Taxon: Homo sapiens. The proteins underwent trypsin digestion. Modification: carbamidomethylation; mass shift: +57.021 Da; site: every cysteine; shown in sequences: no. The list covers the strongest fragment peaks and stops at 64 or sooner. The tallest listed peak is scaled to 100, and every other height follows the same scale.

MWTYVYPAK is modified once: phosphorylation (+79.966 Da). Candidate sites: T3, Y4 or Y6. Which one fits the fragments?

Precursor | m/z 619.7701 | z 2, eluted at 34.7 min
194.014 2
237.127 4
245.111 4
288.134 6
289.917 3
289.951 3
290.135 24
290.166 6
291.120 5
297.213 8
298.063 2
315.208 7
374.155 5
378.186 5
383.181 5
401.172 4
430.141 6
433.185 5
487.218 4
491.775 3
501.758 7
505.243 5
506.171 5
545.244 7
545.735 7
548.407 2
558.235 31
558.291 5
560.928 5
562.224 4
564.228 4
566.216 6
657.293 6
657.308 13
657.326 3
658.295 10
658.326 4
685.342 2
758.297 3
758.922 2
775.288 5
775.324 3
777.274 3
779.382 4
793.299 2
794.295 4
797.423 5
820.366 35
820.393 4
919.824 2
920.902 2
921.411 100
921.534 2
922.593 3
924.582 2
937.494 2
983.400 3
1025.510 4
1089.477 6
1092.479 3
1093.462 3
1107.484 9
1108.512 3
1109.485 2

Ion evidence (y4 at 558.235 and y5 at 657.308) fits Y6, not Y4. Judged by y4 at 558.235, y5 at 657.308 and y6 at 820.366, the fit is to Y6 and not to T3. The location is Y6: MWTYVY[+79.9663]PAK.

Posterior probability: 0.99
Ion assignments: 288.134 int. WT | 290.135 a2 | 315.208 y3 | 401.172 b3-H2O | 506.171 int. YVY[+79.9663] | 545.244 y8-H2O(2+) | 545.735 y8-NH3(2+) | 558.235 y4 | 564.228 b4-H2O | 657.308 y5 | 820.366 y6 | 921.411 y7 | 1089.477 y8-H2O | 1107.484 y8